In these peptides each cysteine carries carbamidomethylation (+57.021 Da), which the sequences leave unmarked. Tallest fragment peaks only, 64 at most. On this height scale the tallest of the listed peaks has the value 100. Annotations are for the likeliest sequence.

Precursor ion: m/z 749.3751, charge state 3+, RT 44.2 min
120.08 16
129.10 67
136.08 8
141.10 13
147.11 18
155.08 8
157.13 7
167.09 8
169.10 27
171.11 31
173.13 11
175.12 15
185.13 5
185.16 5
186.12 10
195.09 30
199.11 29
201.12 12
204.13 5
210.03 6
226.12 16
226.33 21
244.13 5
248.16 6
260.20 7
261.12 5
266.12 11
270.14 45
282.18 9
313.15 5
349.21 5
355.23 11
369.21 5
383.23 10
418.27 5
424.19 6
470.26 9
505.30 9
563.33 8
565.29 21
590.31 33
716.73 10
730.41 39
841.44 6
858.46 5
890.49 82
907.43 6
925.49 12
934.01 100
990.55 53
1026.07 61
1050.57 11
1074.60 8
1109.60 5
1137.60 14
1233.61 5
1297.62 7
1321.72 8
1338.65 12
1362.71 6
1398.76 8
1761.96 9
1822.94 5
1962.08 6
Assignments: {"y1": 147.11, "y2": 204.13, "y6": 590.31, "y17": 1822.94, "b2": 195.09, "b3": 266.12, "b5": 424.19, "b6²⁺": 261.12, "y1-H2O": 129.10, "y2-H2O": 186.12, "y9-NH3": 858.46, "a2": 167.09, "imm F": 120.08, "imm Y": 136.08}
Assignment: GHASAPYFGKEEPSVVPTSTGK
Certainty: 90%
Formula: C100H152N26O33
Precursor mass error: +0.9 ppm
Share of listed intensity explained: 21%
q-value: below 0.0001
Source protein: RGD1560158 (Predicted), isoform CRA_b (Ndufaf2, A6I5J8)
Taxon: Rattus norvegicus
Observed mass: 2245.103 Da

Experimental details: Sample organism: Rattus norvegicus. Recorded for this sample: strain: Brown Norway; material: visual cortex; treatment: orchiectomy. The enzyme used for digestion was trypsin. The measurements were made on Orbitrap Exploris 480.